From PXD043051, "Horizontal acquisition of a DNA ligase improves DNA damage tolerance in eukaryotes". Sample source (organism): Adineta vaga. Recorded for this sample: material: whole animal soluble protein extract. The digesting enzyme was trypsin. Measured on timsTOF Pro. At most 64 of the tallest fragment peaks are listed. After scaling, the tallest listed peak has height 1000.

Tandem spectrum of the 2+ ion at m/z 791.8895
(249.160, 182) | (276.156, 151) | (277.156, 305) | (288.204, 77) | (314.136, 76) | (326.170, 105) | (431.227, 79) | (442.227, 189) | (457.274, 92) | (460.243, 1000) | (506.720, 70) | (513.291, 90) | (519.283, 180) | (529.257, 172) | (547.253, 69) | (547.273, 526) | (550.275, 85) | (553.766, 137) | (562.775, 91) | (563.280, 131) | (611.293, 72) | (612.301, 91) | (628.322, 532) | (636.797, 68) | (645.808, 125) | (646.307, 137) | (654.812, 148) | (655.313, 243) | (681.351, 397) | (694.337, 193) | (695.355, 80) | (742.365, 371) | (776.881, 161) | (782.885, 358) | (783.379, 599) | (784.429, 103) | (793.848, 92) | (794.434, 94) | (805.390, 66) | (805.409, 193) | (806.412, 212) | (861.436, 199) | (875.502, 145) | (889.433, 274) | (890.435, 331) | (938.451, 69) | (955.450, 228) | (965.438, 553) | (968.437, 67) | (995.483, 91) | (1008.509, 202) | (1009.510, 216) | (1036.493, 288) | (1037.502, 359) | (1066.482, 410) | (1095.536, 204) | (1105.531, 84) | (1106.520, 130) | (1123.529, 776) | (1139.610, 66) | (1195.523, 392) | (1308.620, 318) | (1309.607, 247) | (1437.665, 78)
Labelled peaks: 276.16 y2; 314.14 internal-PSE; 442.23 y4-H2O; 460.24 y4; 513.29 b4; 529.26 y5-H2O; 547.27 y5; 553.77 b9-NH3^2+; 611.29 b5-NH3; 628.32 b5; 645.81 b11-NH3^2+; 646.31 b11-NH3^2+ isotope; 694.34 y6; 742.37 b6; 782.89 p-H2O^2+; 783.38 p-NH3^2+; 861.44 a7; 889.43 b7; 955.45 y8; 1008.51 a8; 1009.51 a8 isotope; 1036.49 b8; 1037.50 b8 isotope; 1095.54 a9; 1105.53 b9-H2O; 1106.52 b9-NH3; 1123.53 b9
Proposed peptides:
* RLWGDNFFSPSEK, confident
Modified residues: none; Elemental formula: C73H103N19O21; Monoisotopic mass: 1581.7576 Da; Bond coverage: 7 of 12; Precursor neutral mass: 1581.764 Da; Order taken from the database: R1-G4, P10-S11, E12-K13